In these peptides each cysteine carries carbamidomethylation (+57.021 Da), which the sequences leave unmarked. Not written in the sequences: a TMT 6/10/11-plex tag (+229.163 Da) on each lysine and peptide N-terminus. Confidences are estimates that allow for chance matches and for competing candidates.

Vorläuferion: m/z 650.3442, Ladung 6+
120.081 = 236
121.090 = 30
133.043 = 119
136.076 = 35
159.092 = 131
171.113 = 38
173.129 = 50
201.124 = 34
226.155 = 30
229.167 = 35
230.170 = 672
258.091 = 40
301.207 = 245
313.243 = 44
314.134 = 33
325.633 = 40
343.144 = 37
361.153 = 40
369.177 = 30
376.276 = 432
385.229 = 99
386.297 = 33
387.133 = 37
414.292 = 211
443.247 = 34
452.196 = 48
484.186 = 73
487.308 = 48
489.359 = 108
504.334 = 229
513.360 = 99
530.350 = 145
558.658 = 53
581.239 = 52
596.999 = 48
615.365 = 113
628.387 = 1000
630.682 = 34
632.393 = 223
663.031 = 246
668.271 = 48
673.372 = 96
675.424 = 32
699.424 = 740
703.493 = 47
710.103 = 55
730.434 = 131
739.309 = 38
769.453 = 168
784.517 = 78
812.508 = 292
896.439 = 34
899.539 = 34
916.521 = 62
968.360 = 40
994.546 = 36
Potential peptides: {"AIVDALPPPCESACSLPTDVDKWFHQQK": "very strong, 99%"}
Modified residues: only the fixed ones; Matched intensity: 86%; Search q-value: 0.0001; Protein match: Inorganic pyrophosphatase (Ppa1, Q9D819); Position in protein: 261-288; Order taken from the database: P7-L16, V20-D21, K22-W23
Annotated peaks:
120.081 = 236 immonium F
121.090 = 30 none
133.043 = 119 immonium C(cam)
136.076 = 35 none
159.092 = 131 immonium W
171.113 = 38 none
173.129 = 50 int SL-CO
201.124 = 34 int SL
226.155 = 30 none
229.167 = 35 none
230.170 = 672 whole tag
258.091 = 40 int PC
301.207 = 245 b1
313.243 = 44 none
314.134 = 33 int PTD
325.633 = 40 none
343.144 = 37 int CSL-H2O
361.153 = 40 int CSL
369.177 = 30 none
376.276 = 432 y1
385.229 = 99 y4++
386.297 = 33 a2
387.133 = 37 int PCE
414.292 = 211 b2
443.247 = 34 none
452.196 = 48 int PPPC
484.186 = 73 int PPCE
487.308 = 48 y2-NH3
489.359 = 108 none
504.334 = 229 y2
513.360 = 99 b3
530.350 = 145 none
558.658 = 53 y9+++
581.239 = 52 int PPPCE
596.999 = 48 y10+++
615.365 = 113 y3-NH3
628.387 = 1000 b4
630.682 = 34 y11+++
632.393 = 223 y3
663.031 = 246 y12+++
668.271 = 48 int PPPCES
673.372 = 96 none
675.424 = 32 none
699.424 = 740 b5
703.493 = 47 none
710.103 = 55 none
730.434 = 131 y7++
739.309 = 38 none
769.453 = 168 y4
784.517 = 78 a6
812.508 = 292 b6
896.439 = 34 none
899.539 = 34 none
916.521 = 62 y5
968.360 = 40 none
994.546 = 36 none

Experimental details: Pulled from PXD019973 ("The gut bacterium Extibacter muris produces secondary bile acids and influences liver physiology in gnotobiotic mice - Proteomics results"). This sample is of Mus musculus origin. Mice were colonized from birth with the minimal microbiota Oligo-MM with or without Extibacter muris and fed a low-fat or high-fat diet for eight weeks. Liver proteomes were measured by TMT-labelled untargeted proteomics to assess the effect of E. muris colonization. Sample details: material: liver. Protease for the digest: trypsin. Instrument = Q Exactive HF.